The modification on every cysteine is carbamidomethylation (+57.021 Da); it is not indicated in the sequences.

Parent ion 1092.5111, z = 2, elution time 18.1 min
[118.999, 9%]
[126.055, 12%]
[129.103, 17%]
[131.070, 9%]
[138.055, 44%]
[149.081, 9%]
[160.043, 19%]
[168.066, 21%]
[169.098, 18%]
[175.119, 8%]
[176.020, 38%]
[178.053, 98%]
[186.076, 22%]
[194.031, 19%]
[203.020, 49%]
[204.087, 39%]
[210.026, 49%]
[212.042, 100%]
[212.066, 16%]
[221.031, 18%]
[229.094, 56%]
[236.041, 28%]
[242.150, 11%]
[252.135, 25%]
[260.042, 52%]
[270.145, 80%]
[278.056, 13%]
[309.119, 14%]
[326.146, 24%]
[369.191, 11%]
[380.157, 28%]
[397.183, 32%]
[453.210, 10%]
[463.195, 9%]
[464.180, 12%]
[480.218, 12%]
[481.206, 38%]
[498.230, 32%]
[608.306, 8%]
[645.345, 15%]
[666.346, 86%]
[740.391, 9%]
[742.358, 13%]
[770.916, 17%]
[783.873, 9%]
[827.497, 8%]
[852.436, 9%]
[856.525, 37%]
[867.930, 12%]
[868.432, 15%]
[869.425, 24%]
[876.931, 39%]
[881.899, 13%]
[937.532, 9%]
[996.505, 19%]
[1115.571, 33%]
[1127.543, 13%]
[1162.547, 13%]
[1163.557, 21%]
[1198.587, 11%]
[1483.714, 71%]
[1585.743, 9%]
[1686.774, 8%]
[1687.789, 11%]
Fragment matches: no assignments
Top hit: none found
Neutral mass: 2183.008 Da

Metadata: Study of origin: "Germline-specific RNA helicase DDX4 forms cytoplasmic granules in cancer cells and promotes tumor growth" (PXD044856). Source species: Homo sapiens. The study examines the germline-specific RNA helicase DDX4, which forms cytoplasmic ribonucleoprotein granules in tumors, and identifies its interacting proteins. DDX4 was immunoprecipitated in duplicate and compared with a control IgG immunoprecipitation, followed by LC-MS/MS. Recorded for this sample: treatment: anti-DDX4 immunoprecipitation; extract: immunoprecipitate. Peptides were generated by digestion with trypsin. Precursors were fragmented using HCD; instrument: LTQ Orbitrap Elite.